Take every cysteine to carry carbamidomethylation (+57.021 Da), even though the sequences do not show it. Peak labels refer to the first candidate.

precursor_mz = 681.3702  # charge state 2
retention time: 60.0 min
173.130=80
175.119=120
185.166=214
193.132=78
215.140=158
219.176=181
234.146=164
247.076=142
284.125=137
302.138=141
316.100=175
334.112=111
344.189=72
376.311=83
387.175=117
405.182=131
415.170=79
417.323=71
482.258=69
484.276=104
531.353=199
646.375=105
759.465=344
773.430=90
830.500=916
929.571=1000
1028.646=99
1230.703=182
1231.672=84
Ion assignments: 234.146 is y2, 531.353 is y5, 646.375 is y6, 759.465 is y7, 830.500 is y8, 929.571 is y9, 1028.646 is y10, 1230.703 is y12, 247.076 is b2, 334.112 is b3, 316.100 is b3-H2O, 415.170 is b4-H2O, 284.125 is internal-N[+0.9840]SV-H2O, 302.138 is internal-N[+0.9840]SV
Likeliest peptide: MN[+0.9840]SVVALDLAISK
Match confidence: 99%
Mods: deamidation on N2
Chemical formula: C59H104N14O20S
Monoisotopic mass: 1360.7272 Da
Error: -1.0 ppm
Intensity explained: 70%
Bond coverage: 9 of 12
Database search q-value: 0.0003
Organism: Homo sapiens

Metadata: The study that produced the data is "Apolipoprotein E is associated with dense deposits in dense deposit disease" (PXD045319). This sample is of Homo sapiens origin. Recorded for this sample: material: laser-microdissected glomeruli (FFPE kidney biopsy); clinical group: dense deposit disease. Proteolytic enzyme: trypsin.